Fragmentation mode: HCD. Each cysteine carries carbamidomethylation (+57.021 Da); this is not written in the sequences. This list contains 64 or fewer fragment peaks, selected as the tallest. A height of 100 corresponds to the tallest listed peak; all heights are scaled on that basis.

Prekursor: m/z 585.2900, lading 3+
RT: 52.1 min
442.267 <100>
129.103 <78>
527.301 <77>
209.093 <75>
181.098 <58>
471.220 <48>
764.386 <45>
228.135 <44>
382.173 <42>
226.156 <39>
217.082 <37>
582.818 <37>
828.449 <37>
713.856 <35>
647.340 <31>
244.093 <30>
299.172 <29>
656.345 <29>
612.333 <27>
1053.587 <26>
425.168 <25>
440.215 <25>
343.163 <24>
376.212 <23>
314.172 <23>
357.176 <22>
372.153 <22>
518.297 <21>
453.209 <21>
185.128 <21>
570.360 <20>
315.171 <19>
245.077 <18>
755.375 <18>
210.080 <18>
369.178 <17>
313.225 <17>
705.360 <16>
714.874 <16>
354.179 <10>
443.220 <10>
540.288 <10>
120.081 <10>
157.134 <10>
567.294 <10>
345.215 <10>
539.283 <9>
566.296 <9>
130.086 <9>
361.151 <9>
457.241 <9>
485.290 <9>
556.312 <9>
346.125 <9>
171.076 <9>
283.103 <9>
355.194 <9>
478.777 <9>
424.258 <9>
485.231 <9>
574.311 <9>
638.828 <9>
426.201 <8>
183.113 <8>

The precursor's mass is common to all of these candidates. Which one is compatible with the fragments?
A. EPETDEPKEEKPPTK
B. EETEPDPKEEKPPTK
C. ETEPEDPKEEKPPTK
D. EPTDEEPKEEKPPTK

Option D, EPTDEEPKEEKPPTK. Matched b and y ions per candidate: 8 for A, 7 for B, 7 for C and 10 for D.

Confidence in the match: 0.99
Fragment matches: 345.215: y3; 442.267: y4; 570.360: y5; 828.449: y7; 478.777: y8^2+; 1053.587: y9; 527.301: y9^2+; 656.345: y11^2+; 713.856: y12^2+; 764.386: y13^2+; 129.103: y1-H2O; 130.086: y1-NH3; 424.258: y4-H2O; 518.297: y9-H2O^2+; 582.818: y10-H2O^2+; 647.340: y11-H2O^2+; 755.375: y13-H2O^2+; 209.093: b2-H2O; 425.168: b4-H2O; 346.125: internal TDE; 612.333: internal PKEEK